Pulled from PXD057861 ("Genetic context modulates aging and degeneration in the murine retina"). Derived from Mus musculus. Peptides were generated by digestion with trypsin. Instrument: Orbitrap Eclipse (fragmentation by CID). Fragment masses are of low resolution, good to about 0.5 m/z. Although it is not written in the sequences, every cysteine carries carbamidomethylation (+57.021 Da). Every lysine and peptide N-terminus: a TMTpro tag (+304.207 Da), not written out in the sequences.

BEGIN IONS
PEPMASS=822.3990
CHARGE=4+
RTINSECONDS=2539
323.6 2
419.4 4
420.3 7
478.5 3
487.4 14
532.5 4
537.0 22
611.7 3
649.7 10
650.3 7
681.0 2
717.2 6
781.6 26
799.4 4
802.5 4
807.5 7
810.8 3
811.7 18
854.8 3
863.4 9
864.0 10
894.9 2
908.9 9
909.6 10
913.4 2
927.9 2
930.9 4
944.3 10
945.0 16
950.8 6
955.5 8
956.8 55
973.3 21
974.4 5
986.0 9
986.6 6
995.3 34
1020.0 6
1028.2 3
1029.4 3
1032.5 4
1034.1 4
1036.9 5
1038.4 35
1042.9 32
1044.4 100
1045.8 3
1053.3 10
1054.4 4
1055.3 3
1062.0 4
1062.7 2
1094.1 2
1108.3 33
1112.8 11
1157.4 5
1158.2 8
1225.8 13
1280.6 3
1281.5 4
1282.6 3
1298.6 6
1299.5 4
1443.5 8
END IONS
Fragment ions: y8 973.3, y8²⁺ 487.4, y9²⁺ +V 537.0, y11 +PE 1298.6, y11²⁺ 649.7, y16²⁺ 863.4, y20²⁺ 1062.0, y21²⁺ +T 1112.8, y23²⁺ +PE 1225.8, y27³⁺ 956.8, b1 +D 420.3, b5²⁺ 419.4, b7²⁺ +PE 532.5, b12²⁺ 781.6, b15²⁺ +SPA 908.9, b16²⁺ +A 944.3, b17²⁺ +T 995.3, b19²⁺ +PE 1108.3, b27³⁺ 1038.4, y8-H2O 955.5, y11-H2O 1280.6, y11-NH3 1281.5, y20-H2O²⁺ 1053.3, b17-H2O²⁺ 986.0, y8 M+1 974.4, y11-NH3 M+1 1282.6, y11 M+1 1299.5
Best hit: DSSSRPETGPNESPAATPEVPTEEDARR, probability 0.99
Explained intensity: 54%
Bonds covered: 11 of 27
Species: Mus musculus